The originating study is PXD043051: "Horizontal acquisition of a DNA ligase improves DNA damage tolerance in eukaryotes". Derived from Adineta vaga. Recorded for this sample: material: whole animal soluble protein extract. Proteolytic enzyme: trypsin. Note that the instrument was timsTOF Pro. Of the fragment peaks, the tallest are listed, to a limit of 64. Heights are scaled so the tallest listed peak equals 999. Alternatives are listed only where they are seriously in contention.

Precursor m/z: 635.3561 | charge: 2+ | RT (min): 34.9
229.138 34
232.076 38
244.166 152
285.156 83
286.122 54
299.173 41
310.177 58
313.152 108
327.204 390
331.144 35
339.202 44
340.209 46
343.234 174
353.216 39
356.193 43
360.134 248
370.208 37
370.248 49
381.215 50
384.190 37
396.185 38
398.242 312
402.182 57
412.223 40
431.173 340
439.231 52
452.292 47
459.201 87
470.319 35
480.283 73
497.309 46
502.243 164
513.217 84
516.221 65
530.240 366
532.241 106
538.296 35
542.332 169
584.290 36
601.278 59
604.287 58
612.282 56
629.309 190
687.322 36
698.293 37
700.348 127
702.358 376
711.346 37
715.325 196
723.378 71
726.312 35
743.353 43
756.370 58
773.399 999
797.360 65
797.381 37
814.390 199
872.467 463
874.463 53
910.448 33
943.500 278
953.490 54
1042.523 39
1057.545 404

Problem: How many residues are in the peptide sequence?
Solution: Its length is 12 residues.

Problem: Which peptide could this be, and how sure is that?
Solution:
* LVNAVAC(cam)AQVPK 0.99

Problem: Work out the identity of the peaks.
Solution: y2 +PK (244.166) | y3 +V (343.234) | y5 +AQ (542.332) | y6 +C(cam) (702.358) | y7 +A (773.399) | y8 +V (872.467) | y9 +A (943.500) | y10 +N (1057.545) | b3 +LVN (327.204) | b4 +A (398.242) | b5 +V (497.309) | y7-NH3 (756.370) | b3-NH3 (310.177) | b4-NH3 (381.215) | b5-NH3 (480.283) | b7-NH3 (711.346) | b9-NH3 (910.448) | a4 (370.248) | internal-AC(cam) (232.076) | internal-VNA (285.156) | internal-AQV (299.173) | internal-VAC(cam) (331.144) | internal-NAVA (356.193) | internal-C(cam)AQ (360.134) | internal-AVAC(cam) (402.182) | internal-AC(cam)AQ (431.173) | internal-C(cam)AQV (459.201)